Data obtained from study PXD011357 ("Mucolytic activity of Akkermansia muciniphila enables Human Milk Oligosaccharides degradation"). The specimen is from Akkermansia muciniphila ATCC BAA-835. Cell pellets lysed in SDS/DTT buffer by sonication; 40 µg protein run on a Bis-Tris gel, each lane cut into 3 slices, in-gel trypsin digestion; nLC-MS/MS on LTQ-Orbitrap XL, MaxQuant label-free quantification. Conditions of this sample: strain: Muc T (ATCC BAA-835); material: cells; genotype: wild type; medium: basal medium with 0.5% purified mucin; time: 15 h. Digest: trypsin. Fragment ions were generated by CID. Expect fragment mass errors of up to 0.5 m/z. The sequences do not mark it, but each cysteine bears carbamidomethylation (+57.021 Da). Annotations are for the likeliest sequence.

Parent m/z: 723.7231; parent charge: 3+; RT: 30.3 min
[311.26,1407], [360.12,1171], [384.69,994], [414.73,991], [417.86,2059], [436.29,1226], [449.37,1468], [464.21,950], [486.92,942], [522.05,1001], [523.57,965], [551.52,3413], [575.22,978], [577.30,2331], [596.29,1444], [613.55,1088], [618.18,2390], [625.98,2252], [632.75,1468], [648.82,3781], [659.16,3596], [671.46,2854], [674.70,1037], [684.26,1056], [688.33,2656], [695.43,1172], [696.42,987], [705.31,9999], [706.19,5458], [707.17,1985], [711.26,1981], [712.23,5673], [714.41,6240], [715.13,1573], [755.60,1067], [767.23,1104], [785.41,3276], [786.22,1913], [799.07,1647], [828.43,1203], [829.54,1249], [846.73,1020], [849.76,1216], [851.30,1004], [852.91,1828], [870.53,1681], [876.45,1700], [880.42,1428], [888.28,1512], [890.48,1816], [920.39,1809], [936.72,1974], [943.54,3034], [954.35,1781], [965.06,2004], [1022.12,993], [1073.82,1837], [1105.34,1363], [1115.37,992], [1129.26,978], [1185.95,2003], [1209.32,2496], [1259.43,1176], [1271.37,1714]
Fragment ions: 414.73 (y8++); 618.18 (y6); 671.46 (b12++); 828.43 (y8 or y15++); 870.53 (b8); 876.45 (b16++ or y16-H2O++); 943.54 (y9)
Candidate peptides:
  QLGTNKEVINEDPISISGVR [very likely]
Mods: none
Chemical formula: C92H157N27O33
Mass error: +1.7 ppm
Intensity explained: 11%
Backbone bonds with an ion: 4 of 19
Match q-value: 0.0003